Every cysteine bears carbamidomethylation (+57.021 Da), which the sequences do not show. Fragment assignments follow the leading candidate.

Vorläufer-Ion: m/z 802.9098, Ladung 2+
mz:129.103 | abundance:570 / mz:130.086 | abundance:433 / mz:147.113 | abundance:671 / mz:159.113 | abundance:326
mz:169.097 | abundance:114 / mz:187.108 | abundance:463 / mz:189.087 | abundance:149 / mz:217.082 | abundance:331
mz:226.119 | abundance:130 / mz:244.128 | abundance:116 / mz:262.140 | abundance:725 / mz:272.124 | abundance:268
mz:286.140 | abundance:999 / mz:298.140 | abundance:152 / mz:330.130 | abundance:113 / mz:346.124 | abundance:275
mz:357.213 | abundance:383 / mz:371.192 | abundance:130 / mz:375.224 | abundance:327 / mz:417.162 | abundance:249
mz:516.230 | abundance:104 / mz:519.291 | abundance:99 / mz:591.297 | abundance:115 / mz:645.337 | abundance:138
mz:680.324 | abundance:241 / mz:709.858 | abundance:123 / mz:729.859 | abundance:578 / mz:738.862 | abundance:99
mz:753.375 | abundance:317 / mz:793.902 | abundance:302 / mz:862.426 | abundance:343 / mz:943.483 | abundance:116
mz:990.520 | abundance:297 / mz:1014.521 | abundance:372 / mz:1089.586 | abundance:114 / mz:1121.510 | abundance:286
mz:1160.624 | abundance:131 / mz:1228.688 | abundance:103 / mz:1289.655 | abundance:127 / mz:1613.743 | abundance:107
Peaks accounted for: 262.140: y2; 147.113: y1; 729.859: b13++; 129.103: y1-H2O; 187.108: b2; 130.086: y1-NH3; 357.213: y3-H2O; 1014.521: b9; 862.426: y7; 217.082: int SE; 375.224: y3; 159.113: a2; 753.375: y13++; 793.902: prec-H2O++; 990.520: y8; 346.124: int SEE; 417.162: int SEEA; 298.140: b3-H2O; 189.087: int SE-CO; 645.337: y11++; 1160.624: y10; 1289.655: y11; 709.858: y12++; 244.128: y2-H2O; 591.297: y5; 169.097: b2-H2O; 1089.586: y9; 330.130: int EEA; 516.230: b5
Candidate peptides:
1. VSEEAVKRDSELDK (prob. 99%)
Chemical formula: C66H113N19O27
Backbone bonds with an ion: 11 of 13
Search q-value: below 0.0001
Protein match: Protein phosphatase 1B (Ppm1b, P36993)
Position in protein: 301-314
Species: Mus musculus
Observed mass: 1603.805 Da

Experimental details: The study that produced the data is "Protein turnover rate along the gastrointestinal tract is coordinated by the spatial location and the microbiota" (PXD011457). The sample is from Mus musculus. Recorded for this sample: fraction: SAX fraction pH 11. Digestion of the proteins employed trypsin. Note that fragmentation was by HCD.